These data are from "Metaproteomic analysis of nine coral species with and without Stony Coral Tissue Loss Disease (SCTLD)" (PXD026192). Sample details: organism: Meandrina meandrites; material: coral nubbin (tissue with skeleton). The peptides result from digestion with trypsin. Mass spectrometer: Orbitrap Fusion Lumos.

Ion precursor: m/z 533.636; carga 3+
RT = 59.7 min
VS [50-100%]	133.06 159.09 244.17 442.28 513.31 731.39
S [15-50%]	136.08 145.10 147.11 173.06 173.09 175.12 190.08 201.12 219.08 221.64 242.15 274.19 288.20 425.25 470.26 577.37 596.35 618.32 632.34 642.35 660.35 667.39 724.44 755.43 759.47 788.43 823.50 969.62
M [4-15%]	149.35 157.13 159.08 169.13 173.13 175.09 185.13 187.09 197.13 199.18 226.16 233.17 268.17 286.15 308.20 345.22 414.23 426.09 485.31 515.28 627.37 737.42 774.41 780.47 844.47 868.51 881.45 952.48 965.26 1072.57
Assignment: TALQLDLLAM[Oxidation]APGLR - 0.99
Theoretical neutral mass: 1597.8862 Da; Matched intensity: 43%; Bond coverage: 12 of 14; Order not shown by the fragments: T1-A2, L3-Q4
Labelled peaks: 145.10 (a2+) | 173.09 (b2+) | 175.12 (y1+) | 221.64 (y4++) | 268.17 (b3-H2O+) | 288.20 (y2+) | 345.22 (y3+) | 414.23 (b4+) | 425.25 (y4-NH3+) | 442.28 (y4+) | 470.26 (internal LQLD) | 513.31 (y5+) | 596.35 (y6-CH4SO+) | 642.35 (b6+) | 660.35 (y6+) | 667.39 (y7-CH4SO+) | 731.39 (y7+) | 737.42 (b7-H2O+) | 755.43 (b7+) | 780.47 (y8-CH4SO+) | 844.47 (y8+) | 868.51 (b8+) | 1072.57 (y10+)